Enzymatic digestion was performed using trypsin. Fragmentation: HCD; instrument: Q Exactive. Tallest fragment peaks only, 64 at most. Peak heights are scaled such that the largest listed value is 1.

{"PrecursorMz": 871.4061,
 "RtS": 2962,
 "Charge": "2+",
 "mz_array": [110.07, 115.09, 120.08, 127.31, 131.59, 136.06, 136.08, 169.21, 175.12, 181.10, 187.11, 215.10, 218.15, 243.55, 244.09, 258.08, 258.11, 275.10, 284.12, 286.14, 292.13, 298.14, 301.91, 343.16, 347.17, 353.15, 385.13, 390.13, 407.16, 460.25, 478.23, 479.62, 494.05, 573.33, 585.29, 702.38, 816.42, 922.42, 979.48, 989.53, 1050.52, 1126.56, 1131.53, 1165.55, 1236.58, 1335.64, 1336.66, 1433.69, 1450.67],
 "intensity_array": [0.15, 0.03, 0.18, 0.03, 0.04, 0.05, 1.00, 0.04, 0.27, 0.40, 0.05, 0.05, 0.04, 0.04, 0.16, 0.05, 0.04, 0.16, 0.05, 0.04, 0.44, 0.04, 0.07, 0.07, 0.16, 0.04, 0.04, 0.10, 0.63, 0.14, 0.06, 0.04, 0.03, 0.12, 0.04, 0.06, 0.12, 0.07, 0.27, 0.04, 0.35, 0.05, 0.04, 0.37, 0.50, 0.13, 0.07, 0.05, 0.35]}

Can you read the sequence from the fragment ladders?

Since the precursor at m/z 871.4061 has charge 2+, its neutral mass is 1740.798 Da.

y ladder (C-terminus first), start = water + proton (19.018):
y1 175.12: +156.10 = R
y3 347.17: +172.05 = a mass that would fit D + G
y4 460.25: +113.08 = L/I
y5 573.33: +113.08 = L/I
y6 702.38: +129.05 = E
y7 816.42: +114.04 = N
y8 979.48: +163.06 = Y
y9 1050.52: +71.04 = A
y10 1165.55: +115.03 = D
y11 1236.58: +71.03 = A
y13 1450.67: +214.09 = a mass that would fit D + V
From the final y ion to the whole peptide (MH+): 291.13 = a mass that would fit Q + Y

b series (read from the N-terminus; start 1.007, a proton):
b2 292.13: +291.12 = a mass that would fit Q + Y
b3 407.16: +115.03 = D

Between the cleavages of b 407.16 and y 1236.58, by the precursor mass: 99.07 = V

Result: [291.12]DVADAYNELL[172.05]R, incomplete where a mass is shown. Any L could be I.

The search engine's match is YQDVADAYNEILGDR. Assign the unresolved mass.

- YQ: calculated 291.122, observed 291.12
- GD: calculated 172.048, observed 172.05
The whole peptide comes to 1740.795 Da, against 1740.798 measured.

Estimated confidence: 99%
Ions assigned: {"136.08": "Imm-Y", "175.12": "y1", "187.11": "DV-CO internal", "215.10": "DV internal", "244.09": "QD internal", "258.11": "ADA internal", "275.10": "b2-NH3", "286.14": "DVA internal", "292.13": "b2", "343.16": "QDV internal", "347.17": "y3", "390.13": "b3-NH3", "407.16": "b3", "460.25": "y4", "573.33": "y5", "702.38": "y6", "816.42": "y7", "979.48": "y8", "1050.52": "y9", "1165.55": "y10", "1236.58": "y11", "1450.67": "y13"}